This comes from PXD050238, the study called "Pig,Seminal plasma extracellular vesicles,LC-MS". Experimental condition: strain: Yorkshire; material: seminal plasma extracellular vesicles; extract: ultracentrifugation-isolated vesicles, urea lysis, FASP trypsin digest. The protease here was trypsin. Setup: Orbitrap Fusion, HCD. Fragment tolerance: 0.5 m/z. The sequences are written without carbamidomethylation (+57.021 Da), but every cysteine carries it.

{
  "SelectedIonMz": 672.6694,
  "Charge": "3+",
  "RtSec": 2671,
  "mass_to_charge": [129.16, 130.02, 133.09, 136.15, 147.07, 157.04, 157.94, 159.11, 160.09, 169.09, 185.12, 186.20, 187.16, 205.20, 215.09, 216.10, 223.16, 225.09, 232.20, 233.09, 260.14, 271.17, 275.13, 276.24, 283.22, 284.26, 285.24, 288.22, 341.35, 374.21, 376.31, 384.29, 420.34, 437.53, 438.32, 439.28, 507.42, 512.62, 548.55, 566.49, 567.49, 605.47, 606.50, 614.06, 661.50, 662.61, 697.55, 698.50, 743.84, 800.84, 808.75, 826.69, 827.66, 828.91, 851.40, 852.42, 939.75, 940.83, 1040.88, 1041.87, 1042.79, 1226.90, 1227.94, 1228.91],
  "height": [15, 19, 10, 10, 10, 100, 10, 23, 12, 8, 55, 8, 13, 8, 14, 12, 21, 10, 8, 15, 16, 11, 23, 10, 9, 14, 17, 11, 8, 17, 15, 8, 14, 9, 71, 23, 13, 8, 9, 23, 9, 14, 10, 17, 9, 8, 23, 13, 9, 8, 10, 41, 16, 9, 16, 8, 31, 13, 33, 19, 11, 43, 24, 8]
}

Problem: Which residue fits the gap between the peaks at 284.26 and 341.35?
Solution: The gap comes to 57.09. The residue that fits is glycine (G), residue mass 57.02.

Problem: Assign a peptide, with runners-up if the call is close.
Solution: ALMTNCVWTIEMKPGHK (prob. 99%)

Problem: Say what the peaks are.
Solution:
a2	157.04
b2	185.12
y2	284.26
y3	341.35
y4-H2O	420.34
y4	438.32
y4 13C	439.28
y5-H2O	548.55
y5	566.49
y5 13C	567.49
y10++	614.06
y6	697.55
y6 13C	698.50
y12++	743.84
y13++	800.84
y7	826.69
y7 13C	827.66
y14++	851.40
y8	939.75
y8 13C	940.83
y9	1040.88
y9 13C	1041.87
y10	1226.90
y10 13C	1227.94

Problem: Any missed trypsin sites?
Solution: Missed sites: 0.

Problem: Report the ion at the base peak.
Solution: The signal at m/z 157.04 is annotated a2: the first 2 residues (AL), charge 1+, minus CO.